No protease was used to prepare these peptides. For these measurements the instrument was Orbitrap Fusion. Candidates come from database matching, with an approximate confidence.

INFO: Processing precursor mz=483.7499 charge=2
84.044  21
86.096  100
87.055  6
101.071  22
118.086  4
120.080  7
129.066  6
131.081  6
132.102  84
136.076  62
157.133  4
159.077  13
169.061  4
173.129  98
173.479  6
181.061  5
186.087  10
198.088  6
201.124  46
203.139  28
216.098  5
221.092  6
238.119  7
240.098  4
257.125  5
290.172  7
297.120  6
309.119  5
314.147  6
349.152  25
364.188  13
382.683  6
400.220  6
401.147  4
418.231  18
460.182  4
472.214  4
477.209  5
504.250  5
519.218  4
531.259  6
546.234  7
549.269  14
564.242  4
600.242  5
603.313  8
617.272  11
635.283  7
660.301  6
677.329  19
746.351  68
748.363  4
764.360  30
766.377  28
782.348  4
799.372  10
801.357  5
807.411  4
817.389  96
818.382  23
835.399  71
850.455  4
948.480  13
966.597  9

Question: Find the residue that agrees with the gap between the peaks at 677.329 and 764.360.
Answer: The gap equals 87.031 and corresponds to serine (S), which has a residue mass of 87.032.

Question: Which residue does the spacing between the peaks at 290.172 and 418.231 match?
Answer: Between the peaks lies a gap of 128.059, matching glutamine (Q), for which the residue mass is 128.059.

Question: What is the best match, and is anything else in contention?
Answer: SLYGQQSAL
Certainty: 99%
Could also be: none close

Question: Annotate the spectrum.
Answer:
- 86.096: Imm-L/I
- 173.129: a2
- 817.389: b8-H2O
- 132.102: y1
- 835.399: b8
- 746.351: b7-H2O
- 136.076: Imm-Y
- 201.124: b2
- 764.360: b7
- 766.377: y7
- 203.139: y2
- 349.152: int. YGQ
- 101.071: Imm-Q
- 84.044: Imm-Q-NH3
- 677.329: b6
- 418.231: y4
- 549.269: b5
- 159.077: int. SA
- 364.188: b3
- 186.087: int. GQ
- 603.313: y6
- 290.172: y3
- 131.081: int. SA-CO
- 314.147: int. GQQ
- 531.259: b5-H2O
- 400.220: y4-H2O
- 221.092: int. YG
- 660.301: b6-NH3
- 198.088: int. QS-H2O
- 477.209: int. YGQQ
- 216.098: int. QS
- 257.125: int. QQ
- 748.363: y7-H2O